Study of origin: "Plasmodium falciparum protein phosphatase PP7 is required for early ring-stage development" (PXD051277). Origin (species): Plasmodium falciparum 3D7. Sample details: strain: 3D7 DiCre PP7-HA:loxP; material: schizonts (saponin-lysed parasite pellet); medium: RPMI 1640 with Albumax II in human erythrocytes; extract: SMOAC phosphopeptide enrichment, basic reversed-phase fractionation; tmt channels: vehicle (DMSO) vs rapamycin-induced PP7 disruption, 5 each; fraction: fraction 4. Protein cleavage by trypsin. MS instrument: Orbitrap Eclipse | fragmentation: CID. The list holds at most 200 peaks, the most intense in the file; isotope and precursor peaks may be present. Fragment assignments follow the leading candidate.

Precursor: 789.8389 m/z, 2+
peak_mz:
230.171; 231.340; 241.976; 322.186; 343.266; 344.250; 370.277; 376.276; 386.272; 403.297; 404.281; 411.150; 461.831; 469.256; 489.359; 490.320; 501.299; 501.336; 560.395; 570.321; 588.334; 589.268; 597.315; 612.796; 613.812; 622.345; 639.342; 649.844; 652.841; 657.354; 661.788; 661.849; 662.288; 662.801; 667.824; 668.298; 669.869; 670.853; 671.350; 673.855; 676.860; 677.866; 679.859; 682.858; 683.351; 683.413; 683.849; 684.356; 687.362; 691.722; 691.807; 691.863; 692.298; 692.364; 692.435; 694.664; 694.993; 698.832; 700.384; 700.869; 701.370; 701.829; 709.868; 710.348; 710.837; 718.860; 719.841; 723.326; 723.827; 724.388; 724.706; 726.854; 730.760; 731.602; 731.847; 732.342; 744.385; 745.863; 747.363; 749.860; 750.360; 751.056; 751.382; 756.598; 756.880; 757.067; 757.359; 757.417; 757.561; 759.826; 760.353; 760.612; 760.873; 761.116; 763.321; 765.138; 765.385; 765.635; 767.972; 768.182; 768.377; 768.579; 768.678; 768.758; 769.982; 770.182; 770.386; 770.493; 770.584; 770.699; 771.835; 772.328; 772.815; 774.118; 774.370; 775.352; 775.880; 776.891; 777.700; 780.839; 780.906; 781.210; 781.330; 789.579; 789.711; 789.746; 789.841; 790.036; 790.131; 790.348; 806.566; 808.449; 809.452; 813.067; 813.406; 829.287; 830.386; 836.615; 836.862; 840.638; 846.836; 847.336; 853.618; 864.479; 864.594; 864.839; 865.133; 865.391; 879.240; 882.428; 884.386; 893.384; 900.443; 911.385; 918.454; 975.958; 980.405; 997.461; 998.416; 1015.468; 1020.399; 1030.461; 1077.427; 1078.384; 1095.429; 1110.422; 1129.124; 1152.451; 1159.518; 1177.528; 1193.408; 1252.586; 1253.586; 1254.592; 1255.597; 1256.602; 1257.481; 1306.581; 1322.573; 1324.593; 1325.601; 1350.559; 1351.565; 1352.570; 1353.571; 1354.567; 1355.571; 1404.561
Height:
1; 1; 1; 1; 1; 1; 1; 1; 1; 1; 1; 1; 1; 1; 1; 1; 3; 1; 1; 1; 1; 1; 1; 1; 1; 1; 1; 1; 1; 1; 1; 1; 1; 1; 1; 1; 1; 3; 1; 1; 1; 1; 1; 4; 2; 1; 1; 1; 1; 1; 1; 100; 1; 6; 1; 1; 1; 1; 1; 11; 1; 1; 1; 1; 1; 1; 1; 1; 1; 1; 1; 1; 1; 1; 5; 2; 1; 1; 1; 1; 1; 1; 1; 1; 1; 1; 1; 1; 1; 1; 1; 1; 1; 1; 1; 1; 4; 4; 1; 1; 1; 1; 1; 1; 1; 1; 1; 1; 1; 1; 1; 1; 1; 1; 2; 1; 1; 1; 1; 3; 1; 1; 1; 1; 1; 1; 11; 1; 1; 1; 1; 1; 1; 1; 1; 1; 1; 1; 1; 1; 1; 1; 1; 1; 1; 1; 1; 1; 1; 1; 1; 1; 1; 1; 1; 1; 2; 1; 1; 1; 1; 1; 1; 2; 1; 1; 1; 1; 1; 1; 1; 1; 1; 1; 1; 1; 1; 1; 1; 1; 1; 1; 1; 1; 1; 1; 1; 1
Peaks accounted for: 789.841 (prec++), 501.299 (b2), 780.839 (prec-H2O++), 980.405 (y7-H3PO4), 1078.384 (y7), 570.321 (b3-H3PO4), 790.348 (prec++ 13C), 386.272 (b1), 744.385 (y5), 813.406 (y6-H3PO4), 469.256 (y3), 911.385 (y6), 1404.561 (b8), 1095.429 (y8-H3PO4), 884.386 (b5-H3PO4), 1110.422 (b6), 597.315 (y4), 1193.408 (y8), 1306.581 (b8-H3PO4), 893.384 (y6-H2O), 781.330 (prec-NH3++), 1257.481 (b7), 668.298 (b3), 230.171 (intact tag), 1159.518 (b7-H3PO4), 322.186 (y2)
Best candidate: [+229.1629]-RDS[+79.9663]S[+79.9663]FQFFR - uncertain, 60%
Measured neutral mass: 1577.663 Da